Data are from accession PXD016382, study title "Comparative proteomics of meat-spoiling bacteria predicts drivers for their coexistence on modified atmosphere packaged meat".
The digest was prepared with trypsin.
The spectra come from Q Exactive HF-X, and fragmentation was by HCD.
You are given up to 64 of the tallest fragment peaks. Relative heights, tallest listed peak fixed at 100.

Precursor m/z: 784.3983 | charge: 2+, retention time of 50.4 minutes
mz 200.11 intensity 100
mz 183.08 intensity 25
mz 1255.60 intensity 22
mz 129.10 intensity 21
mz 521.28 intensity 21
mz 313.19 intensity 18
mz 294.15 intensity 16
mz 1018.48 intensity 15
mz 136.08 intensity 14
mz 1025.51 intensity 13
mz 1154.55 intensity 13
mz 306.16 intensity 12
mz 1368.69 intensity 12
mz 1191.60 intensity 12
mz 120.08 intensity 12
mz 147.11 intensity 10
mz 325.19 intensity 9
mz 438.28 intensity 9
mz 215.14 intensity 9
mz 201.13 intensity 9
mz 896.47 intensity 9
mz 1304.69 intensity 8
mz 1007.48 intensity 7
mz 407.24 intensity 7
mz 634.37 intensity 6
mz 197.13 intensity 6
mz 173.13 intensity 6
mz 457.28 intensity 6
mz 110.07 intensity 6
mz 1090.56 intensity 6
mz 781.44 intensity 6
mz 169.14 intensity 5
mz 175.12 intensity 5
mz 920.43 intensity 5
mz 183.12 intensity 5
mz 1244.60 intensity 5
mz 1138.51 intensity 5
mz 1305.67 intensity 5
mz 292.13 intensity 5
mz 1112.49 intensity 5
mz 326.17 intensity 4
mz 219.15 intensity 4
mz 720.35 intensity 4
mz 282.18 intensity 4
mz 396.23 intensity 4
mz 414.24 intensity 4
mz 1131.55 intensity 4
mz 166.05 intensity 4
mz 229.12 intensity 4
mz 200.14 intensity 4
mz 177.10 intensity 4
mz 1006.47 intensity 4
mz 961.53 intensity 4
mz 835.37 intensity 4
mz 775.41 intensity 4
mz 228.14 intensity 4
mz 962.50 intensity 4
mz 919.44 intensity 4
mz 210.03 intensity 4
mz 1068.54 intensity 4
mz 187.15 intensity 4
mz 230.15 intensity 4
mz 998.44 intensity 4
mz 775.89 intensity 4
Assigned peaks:
y1 +K	147.11
y2 +M[Oxidation]	294.15
y3 +I	407.24
y4 +N	521.28
y5 +I	634.37
y6 +F	781.44
y7 +D	896.47
y8 +E	1025.51
y9 +E	1154.55
y10 +T	1255.60
y11 +L	1368.69
b2 +AQ	200.11
b3 +L	313.19
b4 +T	414.24
y1-H2O	129.10
y2-CH4SO	230.15
y4-CH4SO	457.28
y9-CH4SO	1090.56
y10-CH4SO	1191.60
y11-CH4SO	1304.69
b2-NH3	183.08
b4-H2O	396.23
internal LT-CO	187.15
internal LT-H2O	197.13
internal IN-CO	200.14
internal LT	215.14
internal IN	228.14
imm(F)	120.08
Possible identities:
  AQLTEEDFINIM[Oxidation]K (prob. 99%)
Mods: oxidation on M12; Elemental formula: C68H110N16O24S; Bond coverage: 11 of 12; Observed mass: 1566.782 Da; Residues the ladder does not order: A1-Q2